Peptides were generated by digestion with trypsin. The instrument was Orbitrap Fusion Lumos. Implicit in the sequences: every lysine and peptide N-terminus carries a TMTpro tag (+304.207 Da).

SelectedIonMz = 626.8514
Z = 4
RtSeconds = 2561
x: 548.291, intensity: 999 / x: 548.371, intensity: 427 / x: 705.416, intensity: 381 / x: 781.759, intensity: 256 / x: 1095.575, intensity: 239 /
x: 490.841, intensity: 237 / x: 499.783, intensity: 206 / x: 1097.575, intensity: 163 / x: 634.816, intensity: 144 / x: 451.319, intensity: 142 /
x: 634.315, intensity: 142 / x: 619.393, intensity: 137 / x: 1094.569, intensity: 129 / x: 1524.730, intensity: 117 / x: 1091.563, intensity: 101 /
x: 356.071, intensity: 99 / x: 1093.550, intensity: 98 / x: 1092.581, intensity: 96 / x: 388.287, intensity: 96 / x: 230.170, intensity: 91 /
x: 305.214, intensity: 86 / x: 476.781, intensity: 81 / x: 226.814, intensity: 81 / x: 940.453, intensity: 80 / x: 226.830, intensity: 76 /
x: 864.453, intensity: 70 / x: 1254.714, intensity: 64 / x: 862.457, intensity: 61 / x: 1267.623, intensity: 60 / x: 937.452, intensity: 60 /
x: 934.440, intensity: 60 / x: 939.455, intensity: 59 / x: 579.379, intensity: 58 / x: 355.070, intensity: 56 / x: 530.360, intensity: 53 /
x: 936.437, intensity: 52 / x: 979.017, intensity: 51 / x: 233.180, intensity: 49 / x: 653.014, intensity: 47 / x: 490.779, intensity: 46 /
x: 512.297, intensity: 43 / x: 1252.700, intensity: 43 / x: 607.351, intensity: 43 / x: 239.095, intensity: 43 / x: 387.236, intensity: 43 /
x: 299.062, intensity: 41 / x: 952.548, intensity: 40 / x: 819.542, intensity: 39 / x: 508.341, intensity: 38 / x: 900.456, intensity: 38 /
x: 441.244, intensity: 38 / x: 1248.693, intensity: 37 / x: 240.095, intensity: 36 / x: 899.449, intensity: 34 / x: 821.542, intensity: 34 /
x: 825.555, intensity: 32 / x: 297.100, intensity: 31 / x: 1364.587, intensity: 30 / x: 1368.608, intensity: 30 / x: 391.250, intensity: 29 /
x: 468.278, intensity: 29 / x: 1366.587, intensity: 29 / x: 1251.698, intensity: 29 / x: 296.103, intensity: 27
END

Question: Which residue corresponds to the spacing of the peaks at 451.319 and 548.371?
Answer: Between the peaks lies a gap of 97.052, matching proline (P), for which the residue mass is 97.053.

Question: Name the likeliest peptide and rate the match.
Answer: YREQVN[Deamidated]GDAADKPK 99%

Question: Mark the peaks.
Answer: y1+ (451.32); y2+ (548.37); y3++ (490.84); y6++ (619.39); y8++ (705.42); b1+ (468.28); b4++ (441.24); b5++ (490.78); b6+ (1095.58); b6++ (548.29); b8+ (1267.62); b8++ (634.32); b11+ (1524.73); b12++ (979.02); b12+++ (653.01); y2-H2O+ (530.36); b2-NH3+ (607.35); b4-NH3+ (864.45); parent++ (1252.70); tag ion (305.21); b8++ isotope (634.82)